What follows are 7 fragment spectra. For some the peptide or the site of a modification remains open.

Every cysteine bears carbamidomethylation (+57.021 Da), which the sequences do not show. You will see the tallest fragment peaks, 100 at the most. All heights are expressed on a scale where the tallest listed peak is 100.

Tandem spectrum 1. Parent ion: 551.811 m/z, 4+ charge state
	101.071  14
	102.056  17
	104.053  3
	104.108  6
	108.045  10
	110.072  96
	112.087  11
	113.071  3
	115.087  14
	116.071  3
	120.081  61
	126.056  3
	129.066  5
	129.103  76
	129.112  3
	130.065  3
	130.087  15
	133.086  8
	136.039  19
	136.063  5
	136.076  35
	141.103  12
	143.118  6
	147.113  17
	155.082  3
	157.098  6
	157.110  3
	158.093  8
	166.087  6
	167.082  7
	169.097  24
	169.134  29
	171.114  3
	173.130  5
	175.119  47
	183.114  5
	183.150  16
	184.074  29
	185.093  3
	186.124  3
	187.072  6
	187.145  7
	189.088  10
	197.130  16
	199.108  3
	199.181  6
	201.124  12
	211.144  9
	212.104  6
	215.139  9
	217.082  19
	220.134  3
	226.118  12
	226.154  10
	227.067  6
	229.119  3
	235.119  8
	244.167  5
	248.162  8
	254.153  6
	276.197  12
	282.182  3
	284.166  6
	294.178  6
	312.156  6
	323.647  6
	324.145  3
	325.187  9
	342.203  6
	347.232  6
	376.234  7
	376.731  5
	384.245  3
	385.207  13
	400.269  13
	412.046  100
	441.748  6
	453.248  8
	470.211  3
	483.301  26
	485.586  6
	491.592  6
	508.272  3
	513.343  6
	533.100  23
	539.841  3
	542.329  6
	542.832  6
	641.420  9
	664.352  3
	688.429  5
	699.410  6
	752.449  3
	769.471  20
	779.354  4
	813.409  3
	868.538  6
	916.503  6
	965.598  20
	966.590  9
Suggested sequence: KKSYPLIS[+79.9663]EIPVQQLPKR (75%) or KKS[+79.9663]YPLISEIPVQQLPKR (20%) or KKSY[+79.9663]PLISEIPVQQLPKR (5%)
The doubt is over which residue is modified.
Ions assigned for the leading candidate: 101.071 [Q immonium], 102.056 [E immonium], 112.087 [R-NH3 immonium], 129.103 [b2 2+], 129.112 [R immonium], 136.076 [Y immonium], 157.110 [y1-H2O], 158.093 [y1-NH3], 175.119 [y1], 254.153 [b4 2+], 325.187 [int. PVQ], 376.731 [y6-NH3 2+], 400.269 [y3], 453.248 [int. PVQQ], 483.301 [y8 2+], 513.343 [y4], 539.841 [y9 2+], 641.420 [y5], 699.410 [b6-H2O], 752.449 [y6-NH3], 769.471 [y6], 868.538 [y7], 965.598 [y8], 966.590 [b17-H3PO4 2+]

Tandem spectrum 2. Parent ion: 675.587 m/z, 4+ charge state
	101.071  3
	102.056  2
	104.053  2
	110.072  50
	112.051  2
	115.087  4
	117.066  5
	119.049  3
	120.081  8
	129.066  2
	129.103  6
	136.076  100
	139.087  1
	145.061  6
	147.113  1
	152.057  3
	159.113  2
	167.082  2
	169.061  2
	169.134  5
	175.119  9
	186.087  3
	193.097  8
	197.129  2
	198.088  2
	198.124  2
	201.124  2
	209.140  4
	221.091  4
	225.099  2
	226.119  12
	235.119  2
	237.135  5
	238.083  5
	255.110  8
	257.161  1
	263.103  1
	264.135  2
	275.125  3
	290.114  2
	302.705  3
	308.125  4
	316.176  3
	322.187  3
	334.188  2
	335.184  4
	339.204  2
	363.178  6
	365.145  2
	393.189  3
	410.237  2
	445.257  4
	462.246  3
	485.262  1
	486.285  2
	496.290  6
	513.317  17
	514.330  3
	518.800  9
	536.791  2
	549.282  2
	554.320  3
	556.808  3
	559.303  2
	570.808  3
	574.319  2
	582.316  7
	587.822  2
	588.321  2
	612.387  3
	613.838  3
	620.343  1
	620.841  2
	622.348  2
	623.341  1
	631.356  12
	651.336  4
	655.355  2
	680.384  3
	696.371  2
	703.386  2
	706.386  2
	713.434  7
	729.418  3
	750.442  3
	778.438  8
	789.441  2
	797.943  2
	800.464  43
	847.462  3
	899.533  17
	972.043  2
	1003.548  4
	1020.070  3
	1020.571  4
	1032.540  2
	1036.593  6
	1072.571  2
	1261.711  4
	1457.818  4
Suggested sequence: no reliable match

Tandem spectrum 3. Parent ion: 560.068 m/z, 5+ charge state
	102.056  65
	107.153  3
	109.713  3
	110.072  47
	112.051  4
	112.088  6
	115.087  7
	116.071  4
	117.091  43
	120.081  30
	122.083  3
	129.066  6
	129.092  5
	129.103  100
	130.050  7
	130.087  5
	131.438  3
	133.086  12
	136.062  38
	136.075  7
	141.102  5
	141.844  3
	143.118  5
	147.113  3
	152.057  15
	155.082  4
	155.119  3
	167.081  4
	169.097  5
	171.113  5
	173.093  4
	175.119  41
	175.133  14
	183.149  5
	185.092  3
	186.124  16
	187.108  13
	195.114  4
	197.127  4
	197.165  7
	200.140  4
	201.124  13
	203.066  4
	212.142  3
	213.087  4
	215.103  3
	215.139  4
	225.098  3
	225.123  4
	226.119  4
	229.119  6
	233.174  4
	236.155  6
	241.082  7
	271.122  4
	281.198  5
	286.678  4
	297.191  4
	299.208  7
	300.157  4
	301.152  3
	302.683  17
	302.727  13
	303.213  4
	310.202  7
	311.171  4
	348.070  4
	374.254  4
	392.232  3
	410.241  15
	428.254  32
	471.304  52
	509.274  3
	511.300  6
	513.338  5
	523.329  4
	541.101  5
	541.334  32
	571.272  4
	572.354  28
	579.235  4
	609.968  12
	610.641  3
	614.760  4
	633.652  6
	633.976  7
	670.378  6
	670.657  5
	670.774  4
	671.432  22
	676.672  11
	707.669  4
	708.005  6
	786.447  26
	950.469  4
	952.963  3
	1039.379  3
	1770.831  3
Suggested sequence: KAVEIEEADS[+79.9663]EREEEGKDVTPAKR via the M+1 peak (99%)
Modifications: phosphorylation on S10 | Formula: C112H188N33O48P | Monoisotopic mass: 2794.3022 Da | Intensity explained: 37% | Order not shown by the fragments: K1-A2, E7-K17
Ions assigned: 102.056 [E immonium], 112.088 [R-NH3 immonium], 141.102 [b3-H2O 2+], 175.119 [y1], 200.140 [b2], 236.155 [y4 2+], 281.198 [b3-H2O], 286.678 [y5 2+], 297.191 [int. PAK], 299.208 [b3], 300.157 [int. AVE], 301.152 [int. GKD], 303.213 [y2], 374.254 [y3], 410.241 [b4-H2O], 428.254 [b4], 471.304 [y4], 513.338 [a5], 523.329 [b5-H2O], 541.334 [b5], 572.354 [y5], 670.378 [b6], 671.432 [y6], 786.447 [y7]

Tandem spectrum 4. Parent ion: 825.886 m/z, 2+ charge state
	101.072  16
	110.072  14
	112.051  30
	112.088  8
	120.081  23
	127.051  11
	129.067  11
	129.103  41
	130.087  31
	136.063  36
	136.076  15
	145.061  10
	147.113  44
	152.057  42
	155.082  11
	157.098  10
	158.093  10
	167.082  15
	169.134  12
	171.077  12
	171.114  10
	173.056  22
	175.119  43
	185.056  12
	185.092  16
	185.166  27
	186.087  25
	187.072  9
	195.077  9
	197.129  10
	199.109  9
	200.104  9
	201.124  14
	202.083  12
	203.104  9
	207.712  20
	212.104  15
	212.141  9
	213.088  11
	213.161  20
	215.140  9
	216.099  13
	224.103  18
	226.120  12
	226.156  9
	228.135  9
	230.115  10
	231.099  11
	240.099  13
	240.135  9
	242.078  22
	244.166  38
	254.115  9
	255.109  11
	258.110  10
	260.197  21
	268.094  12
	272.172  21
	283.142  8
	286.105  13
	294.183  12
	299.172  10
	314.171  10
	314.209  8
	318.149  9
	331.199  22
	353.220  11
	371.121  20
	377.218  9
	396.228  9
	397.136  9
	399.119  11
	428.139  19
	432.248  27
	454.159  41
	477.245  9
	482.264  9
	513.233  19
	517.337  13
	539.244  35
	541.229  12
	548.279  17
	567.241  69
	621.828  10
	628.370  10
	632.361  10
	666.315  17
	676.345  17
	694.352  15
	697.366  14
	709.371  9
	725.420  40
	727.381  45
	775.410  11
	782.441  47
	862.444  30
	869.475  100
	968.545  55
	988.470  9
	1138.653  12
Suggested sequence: TS[+79.9663]DEGLVSGPPVTSPK (75%) or T[+79.9663]SDEGLVSGPPVTSPK (25%)
The doubt is over which residue is modified.
Ions assigned for the leading candidate: 129.103 [y1-H2O], 130.087 [y1-NH3], 147.113 [y1], 171.077 [b2-H3PO4], 226.156 [y2-H2O], 244.166 [y2], 286.105 [b3-H3PO4], 294.183 [int. PPV], 314.171 [y3-NH3], 331.199 [y3], 432.248 [y4], 482.264 [int. PPVTS], 628.370 [y6], 725.420 [y7], 782.441 [y8], 869.475 [y9], 968.545 [y10], 1138.653 [y12]

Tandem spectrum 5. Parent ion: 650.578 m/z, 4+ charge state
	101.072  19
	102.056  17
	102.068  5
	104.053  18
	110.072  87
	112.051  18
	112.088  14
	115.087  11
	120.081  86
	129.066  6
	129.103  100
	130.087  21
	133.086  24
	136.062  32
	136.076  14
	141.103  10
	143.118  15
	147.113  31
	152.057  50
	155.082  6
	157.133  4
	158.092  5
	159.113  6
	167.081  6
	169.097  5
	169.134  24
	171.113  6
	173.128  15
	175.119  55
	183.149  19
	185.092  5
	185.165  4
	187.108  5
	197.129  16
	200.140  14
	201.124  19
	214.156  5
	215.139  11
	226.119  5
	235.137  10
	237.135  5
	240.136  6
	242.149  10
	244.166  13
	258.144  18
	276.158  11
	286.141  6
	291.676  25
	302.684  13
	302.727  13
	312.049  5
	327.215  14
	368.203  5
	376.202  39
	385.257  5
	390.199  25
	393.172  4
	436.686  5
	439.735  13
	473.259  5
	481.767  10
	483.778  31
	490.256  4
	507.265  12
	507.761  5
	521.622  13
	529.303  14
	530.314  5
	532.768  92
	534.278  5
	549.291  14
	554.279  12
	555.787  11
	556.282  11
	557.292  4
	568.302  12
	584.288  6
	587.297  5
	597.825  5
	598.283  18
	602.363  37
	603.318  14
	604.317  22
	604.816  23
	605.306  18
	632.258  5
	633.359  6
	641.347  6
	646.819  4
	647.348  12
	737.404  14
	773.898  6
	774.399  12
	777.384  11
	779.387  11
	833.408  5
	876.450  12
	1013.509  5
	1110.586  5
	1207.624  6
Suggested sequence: none found

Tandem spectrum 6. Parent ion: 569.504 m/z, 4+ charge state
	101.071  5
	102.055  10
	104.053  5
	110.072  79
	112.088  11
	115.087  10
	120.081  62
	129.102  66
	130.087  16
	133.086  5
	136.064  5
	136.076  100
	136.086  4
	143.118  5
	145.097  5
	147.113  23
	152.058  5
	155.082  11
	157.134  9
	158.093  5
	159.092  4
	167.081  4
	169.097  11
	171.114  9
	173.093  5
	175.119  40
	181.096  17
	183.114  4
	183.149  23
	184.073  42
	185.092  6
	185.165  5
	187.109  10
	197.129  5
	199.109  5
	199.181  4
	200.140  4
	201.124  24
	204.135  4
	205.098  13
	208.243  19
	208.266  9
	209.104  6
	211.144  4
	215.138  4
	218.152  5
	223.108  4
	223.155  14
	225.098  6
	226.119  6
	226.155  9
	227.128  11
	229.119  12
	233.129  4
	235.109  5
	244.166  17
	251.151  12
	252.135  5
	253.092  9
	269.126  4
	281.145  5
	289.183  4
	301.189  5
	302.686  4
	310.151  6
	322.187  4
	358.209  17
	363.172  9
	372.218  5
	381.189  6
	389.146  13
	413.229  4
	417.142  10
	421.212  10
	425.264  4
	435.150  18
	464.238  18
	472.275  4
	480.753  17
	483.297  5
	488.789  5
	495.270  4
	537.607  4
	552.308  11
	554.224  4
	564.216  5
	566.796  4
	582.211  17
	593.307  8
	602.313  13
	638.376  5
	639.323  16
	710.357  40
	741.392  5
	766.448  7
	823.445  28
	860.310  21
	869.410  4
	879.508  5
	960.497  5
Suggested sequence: unidentified

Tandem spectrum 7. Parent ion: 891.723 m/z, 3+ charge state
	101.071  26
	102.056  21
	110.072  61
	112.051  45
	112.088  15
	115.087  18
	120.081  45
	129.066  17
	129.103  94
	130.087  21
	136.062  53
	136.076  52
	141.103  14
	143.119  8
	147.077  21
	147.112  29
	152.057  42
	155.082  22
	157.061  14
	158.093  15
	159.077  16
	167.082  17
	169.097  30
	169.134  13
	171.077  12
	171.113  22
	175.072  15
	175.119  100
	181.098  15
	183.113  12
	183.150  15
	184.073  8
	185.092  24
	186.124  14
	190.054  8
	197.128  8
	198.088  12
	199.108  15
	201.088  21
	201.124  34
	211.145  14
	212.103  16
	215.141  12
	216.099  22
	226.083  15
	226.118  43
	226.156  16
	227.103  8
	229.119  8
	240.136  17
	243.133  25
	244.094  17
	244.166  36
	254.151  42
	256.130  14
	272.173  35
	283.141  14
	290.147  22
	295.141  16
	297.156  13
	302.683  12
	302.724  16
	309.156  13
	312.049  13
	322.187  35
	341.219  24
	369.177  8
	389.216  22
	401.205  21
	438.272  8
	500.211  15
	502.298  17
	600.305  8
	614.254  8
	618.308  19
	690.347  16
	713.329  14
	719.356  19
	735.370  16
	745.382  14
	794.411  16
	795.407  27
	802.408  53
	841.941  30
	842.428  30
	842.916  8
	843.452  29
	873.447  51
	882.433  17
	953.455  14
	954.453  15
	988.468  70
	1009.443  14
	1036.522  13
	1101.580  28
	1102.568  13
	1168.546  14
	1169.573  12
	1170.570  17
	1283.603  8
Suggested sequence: none found

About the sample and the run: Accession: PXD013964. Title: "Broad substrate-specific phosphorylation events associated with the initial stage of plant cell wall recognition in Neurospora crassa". Origin (species): Neurospora crassa. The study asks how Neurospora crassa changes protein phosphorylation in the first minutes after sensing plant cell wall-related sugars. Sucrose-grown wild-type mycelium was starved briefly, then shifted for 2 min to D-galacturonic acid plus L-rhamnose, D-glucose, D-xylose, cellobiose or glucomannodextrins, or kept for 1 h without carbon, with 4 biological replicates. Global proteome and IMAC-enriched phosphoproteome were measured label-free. The instrument used was Q Exactive.